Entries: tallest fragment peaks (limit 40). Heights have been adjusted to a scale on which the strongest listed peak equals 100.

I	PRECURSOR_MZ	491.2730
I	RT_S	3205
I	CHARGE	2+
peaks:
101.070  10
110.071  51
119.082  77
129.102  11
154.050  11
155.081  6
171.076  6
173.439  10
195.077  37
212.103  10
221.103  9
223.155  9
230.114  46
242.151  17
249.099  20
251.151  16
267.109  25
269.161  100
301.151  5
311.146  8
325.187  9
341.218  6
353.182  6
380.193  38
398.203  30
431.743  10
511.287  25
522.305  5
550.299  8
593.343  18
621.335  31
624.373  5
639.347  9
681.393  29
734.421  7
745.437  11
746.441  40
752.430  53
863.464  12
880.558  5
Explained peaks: Imm-Q (101.07), Imm-H (110.07), b2-H2O (212.10), b2 (230.11), int. AGL (242.15), int. EH-H2O (249.10), y2-H2O (251.15), int. EH (267.11), y2 (269.16), b3 (301.15), y3-H2O (380.19), y3 (398.20), y8-H2O++ (431.74), y4 (511.29), y5 (624.37), y6 (681.39), y7-H2O (734.42), y7 (752.43), y8-NH3 (863.46)
Rank 1: TQAGLLEHL - 0.95
Formula: C43H72N12O14 | Mass error: +2.4 ppm | Bonds covered: 6 of 8 | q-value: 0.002 | From protein: Golgin subfamily A member 3 (GOLGA3, Q08378) | Protein positions: 605-613 | Stretches of unproven order: T1-Q2, H8-L9

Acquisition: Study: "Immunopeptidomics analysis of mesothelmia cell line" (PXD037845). Sample: Homo sapiens. No protease digestion was performed before the peptides were measured. Mass spectrometer used: Orbitrap Fusion.